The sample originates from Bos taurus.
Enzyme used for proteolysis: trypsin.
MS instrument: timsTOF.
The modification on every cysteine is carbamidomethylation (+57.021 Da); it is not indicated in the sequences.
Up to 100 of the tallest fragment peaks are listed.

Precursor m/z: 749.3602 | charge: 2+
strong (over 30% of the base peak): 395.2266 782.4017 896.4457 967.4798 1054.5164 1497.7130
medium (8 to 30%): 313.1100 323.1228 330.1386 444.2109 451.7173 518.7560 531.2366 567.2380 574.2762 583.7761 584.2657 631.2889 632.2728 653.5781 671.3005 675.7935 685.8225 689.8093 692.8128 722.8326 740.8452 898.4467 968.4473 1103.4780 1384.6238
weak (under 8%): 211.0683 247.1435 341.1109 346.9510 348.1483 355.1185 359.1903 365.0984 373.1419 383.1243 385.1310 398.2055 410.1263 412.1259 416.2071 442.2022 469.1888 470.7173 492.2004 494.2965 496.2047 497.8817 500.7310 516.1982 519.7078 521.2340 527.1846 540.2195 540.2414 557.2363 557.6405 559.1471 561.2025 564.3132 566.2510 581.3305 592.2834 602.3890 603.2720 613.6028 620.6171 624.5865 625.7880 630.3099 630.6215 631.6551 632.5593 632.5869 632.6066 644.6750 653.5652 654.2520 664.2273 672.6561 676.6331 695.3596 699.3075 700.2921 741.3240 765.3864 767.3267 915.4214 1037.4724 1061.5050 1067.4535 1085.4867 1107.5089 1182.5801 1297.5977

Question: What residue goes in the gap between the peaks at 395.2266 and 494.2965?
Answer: The spacing of 99.0699 matches valine (V), whose residue mass is 99.0684.

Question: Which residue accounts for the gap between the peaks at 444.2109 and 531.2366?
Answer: The interval measures 87.0257 and matches serine (S), residue mass 87.0320.

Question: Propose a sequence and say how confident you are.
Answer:
#1 LSDQSANSNSVFTK, probability 99%

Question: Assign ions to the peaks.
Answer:
247.1435 VF internal
395.2266 y3
444.2109 b4
494.2965 y4
518.7560 y10-H2O++
531.2366 b5
564.3132 y5-NH3
581.3305 y5
584.2657 b6-H2O
692.8128 y13++
695.3596 y6
699.3075 b7-NH3
740.8452 parent-NH3++
765.3864 y7-NH3
782.4017 y7
896.4457 y8
967.4798 y9
1037.4724 y10-NH3
1054.5164 y10
1085.4867 b11-H2O
1103.4780 b11
1182.5801 y11
1297.5977 y12
1384.6238 y13
1497.7130 parent

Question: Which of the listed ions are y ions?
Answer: y3, y4, y5, y6, y7, y8, y9, y10, y11, y12 and y13.

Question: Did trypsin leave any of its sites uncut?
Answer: No.

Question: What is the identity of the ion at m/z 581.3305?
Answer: mz=581.3305; ion=y5; description=the last 5 residues (SVFTK), charge 1+